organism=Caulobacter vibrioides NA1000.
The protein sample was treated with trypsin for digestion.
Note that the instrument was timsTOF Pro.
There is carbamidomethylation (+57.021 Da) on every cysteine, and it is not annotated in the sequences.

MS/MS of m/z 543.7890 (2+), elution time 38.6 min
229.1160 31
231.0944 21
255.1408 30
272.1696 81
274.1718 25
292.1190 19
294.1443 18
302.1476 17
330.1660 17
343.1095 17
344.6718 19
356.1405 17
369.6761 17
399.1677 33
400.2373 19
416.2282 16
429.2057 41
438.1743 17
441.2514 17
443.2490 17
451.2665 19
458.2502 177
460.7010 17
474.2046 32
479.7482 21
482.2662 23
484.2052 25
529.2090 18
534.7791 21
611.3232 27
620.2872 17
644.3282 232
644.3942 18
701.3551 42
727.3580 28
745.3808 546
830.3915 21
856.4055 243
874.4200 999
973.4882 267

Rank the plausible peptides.
LVETWWPR
Match confidence: high

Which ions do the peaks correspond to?
int. VE (229.1160); y2 (272.1696); int. VET (330.1660); b4 (443.2490); y3 (458.2502); parent-H2O^2 (534.7791); b5-H2O (611.3232); y4 (644.3282); y5 (745.3808); y6-H2O (856.4055); y6 (874.4200); y7 (973.4882)